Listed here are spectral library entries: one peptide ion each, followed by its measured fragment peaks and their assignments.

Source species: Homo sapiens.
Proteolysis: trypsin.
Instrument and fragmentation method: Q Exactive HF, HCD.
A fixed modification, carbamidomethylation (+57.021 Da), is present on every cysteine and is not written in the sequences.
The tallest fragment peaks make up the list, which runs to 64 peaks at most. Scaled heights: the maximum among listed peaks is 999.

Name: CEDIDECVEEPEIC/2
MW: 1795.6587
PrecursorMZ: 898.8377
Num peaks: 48
102.056 100 imm(E)
116.017 90
130.086 23
132.391 21
133.043 234 a(1)
144.012 36
158.680 28
161.759 22
162.022 198
179.049 999 y(1)
197.129 33
199.071 21
199.108 172 EP-CO internal
201.124 35 DI-CO internal
215.140 25
216.899 21
227.103 810 EP internal
229.119 46 DI internal
257.621 26
259.093 32 EE internal
272.070 40 b(2)-H2O
290.081 182 b(2)
292.133 604 y(2)
312.192 43
338.135 145
340.187 304 PEI internal
352.199 22
358.161 37 EDI internal
359.104 26
387.097 52 b(3)-H2O
389.149 54 ECV internal
405.108 440 b(3)
423.224 89
442.267 26
490.198 33 a(4)
504.179 40 DECV internal
518.190 134 b(4)
518.229 482 y(4)
534.152 30
556.171 24
593.839 25
602.213 25
615.207 46 b(5)-H2O
633.218 135 b(5)
830.729 26
840.562 22
855.412 27
922.291 42 b(7)
Reliability: 99%

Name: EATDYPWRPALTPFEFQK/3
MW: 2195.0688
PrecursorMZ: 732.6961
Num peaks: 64
101.072 216 imm(Q)
102.056 363 a(1)
120.081 797 imm(F)
127.087 142
129.102 310 y(1)-H2O
130.087 176 y(1)-NH3
136.076 999 imm(Y)
147.113 228 y(1)
155.082 484
171.077 272
173.092 680 a(2)
173.129 218
175.119 246
183.077 433 b(2)-H2O
187.108 898
199.071 259
200.140 159
201.087 298 b(2)
201.124 251
215.103 328
217.082 426
217.134 152
228.135 370
245.077 171
245.129 207
249.159 81
257.161 212 y(2)-H2O
258.145 386 y(2)-NH3
275.172 220 y(2)
276.135 233
284.124 297 b(3)-H2O
309.156 164
335.135 230
341.218 378
342.177 414
353.146 271
356.109 81
361.183 295
374.172 269 PFE internal
381.140 458
398.206 240 y(6)^2
399.151 499 b(4)-H2O
422.240 409 y(3)
440.241 240 PWR internal
455.261 378
460.254 151
521.239 136 PFEF internal
551.284 211 y(4)
650.327 296
763.409 447
795.402 529 y(6)
808.935 673 y(13)^2
809.434 871 y(13)^2 isotope
822.463 219
876.494 162
890.465 208 y(14)^2
896.446 122 y(7)
929.508 246
982.558 240
1005.533 145
1120.557 134
1177.625 207 y(10)
1195.621 268
1250.603 146
Reliability: 99%

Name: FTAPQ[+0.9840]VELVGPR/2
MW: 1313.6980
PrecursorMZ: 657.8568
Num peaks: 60
102.056 60 imm(E)
107.020 40
110.072 149
112.139 32
120.081 999 imm(F)
120.747 36
124.944 37
129.102 87
130.050 256
130.087 56
136.076 357
143.118 51
144.706 35
147.076 312
147.113 106
159.092 177
169.134 49
175.119 170 y(1)
178.683 35
181.097 40
185.165 173
186.125 34
199.108 139
201.124 145
211.144 58
213.160 164
214.119 58
215.139 60
221.128 49 a(2)
223.108 153
227.102 253
231.113 445 b(2)-H2O
242.150 58
244.129 62
249.124 39 b(2)
261.157 54
267.149 376
284.279 41
295.144 142
304.215 44
315.166 40
329.193 88 y(3)
348.194 36
360.224 47
395.204 62
455.215 48 PQ[+0.9840]VE internal
498.279 65 y(9)^2
541.345 63 y(5)
544.310 81
670.387 76 y(6)
758.849 74
769.457 187 y(7)
771.671 40
853.410 58
898.503 185 y(8)
906.430 67
995.550 322 y(9)
1018.514 44
1023.986 40
1066.589 69 y(10)
Reliability: 99%